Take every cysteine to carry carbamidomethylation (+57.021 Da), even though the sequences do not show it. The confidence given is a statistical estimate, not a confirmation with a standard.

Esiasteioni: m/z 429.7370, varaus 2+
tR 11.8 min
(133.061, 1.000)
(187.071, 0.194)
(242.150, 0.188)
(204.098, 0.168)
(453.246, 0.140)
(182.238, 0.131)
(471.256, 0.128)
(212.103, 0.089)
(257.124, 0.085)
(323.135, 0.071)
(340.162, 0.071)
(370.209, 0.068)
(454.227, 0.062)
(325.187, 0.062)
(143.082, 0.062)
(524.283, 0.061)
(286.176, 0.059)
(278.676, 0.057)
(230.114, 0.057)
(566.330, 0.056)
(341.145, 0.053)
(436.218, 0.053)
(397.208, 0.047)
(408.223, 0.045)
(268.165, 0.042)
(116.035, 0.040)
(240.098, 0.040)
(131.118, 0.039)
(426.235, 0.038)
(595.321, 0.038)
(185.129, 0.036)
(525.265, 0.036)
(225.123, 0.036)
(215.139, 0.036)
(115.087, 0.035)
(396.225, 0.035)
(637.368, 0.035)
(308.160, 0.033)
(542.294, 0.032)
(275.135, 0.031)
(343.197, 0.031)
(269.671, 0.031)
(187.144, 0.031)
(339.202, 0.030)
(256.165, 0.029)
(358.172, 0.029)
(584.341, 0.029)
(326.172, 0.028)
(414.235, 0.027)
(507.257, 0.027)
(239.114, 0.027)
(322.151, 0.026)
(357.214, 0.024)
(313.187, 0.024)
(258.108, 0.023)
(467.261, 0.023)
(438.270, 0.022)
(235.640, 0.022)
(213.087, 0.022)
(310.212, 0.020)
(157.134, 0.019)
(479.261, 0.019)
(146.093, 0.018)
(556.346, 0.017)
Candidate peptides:
* IQQTIAAN (prob. 99%)
Calculated monoisotopic mass: 857.4607 Da; Error: -1.4 ppm; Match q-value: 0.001; Specificity: one end was not made by the enzyme; Order not shown by the fragments: I1-Q2
Fragment annotation: {"133.06": "y1 +N", "204.10": "y2 +A", "275.14": "y3 +A", "242.15": "b2 +IQ", "370.21": "b3 +Q", "471.26": "b4 +T", "584.34": "b5 +I", "116.04": "y1-NH3", "187.07": "y2-NH3", "257.12": "y3-H2O", "258.11": "y3-NH3", "225.12": "b2-NH3", "453.25": "b4-H2O", "454.23": "b4-NH3", "566.33": "b5-H2O", "637.37": "b6-H2O", "556.35": "a5", "115.09": "internal AA-CO", "143.08": "internal AA", "157.13": "internal IA-CO", "185.13": "internal IA", "187.14": "internal TI-CO", "212.10": "internal QT-H2O", "215.14": "internal TI", "230.11": "internal QT", "256.17": "internal IAA", "268.17": "internal TIA-H2O", "286.18": "internal TIA", "325.19": "internal QTI-H2O", "340.16": "internal QQT-H2O", "343.20": "internal QTI", "357.21": "internal TIAA", "358.17": "internal QQT", "414.24": "internal QTIA"}

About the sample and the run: Enzymatic digestion was performed using trypsin. MS/MS acquired on Orbitrap Exploris 240.